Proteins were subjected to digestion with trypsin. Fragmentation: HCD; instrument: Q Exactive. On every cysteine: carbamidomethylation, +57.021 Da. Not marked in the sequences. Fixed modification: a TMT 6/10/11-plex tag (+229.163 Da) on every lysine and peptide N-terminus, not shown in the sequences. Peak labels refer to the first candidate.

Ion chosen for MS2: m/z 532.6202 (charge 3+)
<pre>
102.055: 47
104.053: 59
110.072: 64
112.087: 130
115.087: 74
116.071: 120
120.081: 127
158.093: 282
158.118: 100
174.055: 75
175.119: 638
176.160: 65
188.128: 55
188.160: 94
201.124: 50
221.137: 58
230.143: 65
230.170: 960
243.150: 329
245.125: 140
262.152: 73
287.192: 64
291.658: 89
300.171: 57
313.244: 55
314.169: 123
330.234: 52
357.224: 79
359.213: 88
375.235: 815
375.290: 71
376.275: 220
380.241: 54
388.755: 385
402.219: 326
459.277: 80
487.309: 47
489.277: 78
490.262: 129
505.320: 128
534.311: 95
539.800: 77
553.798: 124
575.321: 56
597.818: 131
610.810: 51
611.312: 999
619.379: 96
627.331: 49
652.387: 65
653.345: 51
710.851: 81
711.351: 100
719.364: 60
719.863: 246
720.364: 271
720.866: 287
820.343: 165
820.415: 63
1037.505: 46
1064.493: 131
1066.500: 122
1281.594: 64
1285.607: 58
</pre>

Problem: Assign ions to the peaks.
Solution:
y(1) 175.119
y(2) 262.152
y(3) 375.235
y(4) 490.262
y(7)++ 597.818
b(1) 287.192
b(2) 402.219
b(3)++ 380.241
b(4)++ 489.277
b(5)++ 553.798
b(6)++ 611.312
y(1)-NH3 158.093
y(2)-NH3 245.125
y(3)-H2O 357.224
y(6)-NH3 820.343
LS internal 201.124
imm E 102.055
imm R-NH3 112.087
cleaved tag 230.170

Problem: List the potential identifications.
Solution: GDKW[Dioxidation]EDLSR
Chance of being right: 90%